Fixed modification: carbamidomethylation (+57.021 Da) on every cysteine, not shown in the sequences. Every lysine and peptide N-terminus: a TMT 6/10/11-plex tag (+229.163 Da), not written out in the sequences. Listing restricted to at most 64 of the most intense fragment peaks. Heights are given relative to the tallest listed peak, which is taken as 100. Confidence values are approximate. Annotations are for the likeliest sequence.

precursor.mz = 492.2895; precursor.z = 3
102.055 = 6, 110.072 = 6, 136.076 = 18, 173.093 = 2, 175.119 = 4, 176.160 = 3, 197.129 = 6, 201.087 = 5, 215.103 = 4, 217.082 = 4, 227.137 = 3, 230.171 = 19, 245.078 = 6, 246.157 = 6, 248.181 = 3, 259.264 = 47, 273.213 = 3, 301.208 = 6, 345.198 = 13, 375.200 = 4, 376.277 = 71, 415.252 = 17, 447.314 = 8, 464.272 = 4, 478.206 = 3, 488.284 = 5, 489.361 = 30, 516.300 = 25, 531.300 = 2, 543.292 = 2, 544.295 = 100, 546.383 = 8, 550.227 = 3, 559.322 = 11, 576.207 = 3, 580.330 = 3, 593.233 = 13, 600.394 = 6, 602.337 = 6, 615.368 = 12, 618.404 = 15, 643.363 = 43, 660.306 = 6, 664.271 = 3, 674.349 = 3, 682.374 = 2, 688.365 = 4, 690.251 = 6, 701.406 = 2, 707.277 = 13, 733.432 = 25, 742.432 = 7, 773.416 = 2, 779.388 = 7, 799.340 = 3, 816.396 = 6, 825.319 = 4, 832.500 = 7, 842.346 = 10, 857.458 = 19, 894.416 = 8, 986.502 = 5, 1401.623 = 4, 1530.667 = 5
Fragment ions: y1 376.277, y2 489.361, y3 618.404, y4 733.432, y5 832.500, b1 301.208, b2 415.252, b3 544.295, b4 643.363, b5 742.432, b6 857.458, b7 986.502, y3-H2O 600.394, a1 273.213, a3 516.300, a4 615.368, internal-VD 215.103, internal-DE-CO 217.082, internal-DE 245.078, immonium E 102.055, cleaved tag 230.171
Candidate: ANEVVDEIK
Probability: 99%
PTMs: only the fixed ones | Theoretical neutral mass: 1473.8445 Da | Intensity explained: 61% | Taxon: Bacillus subtilis | Measured neutral mass: 1473.847 Da | Residues the ladder does not order: none

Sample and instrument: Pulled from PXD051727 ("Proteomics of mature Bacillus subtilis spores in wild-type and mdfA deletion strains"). The biological material was derived from Bacillus subtilis PY79. Experimental condition: strain: PY79; material: mature spores; extract: high pH reversed-phase peptide fraction; fraction: 1. The protease here was trypsin. Tandem mass spectra were obtained on Orbitrap Fusion.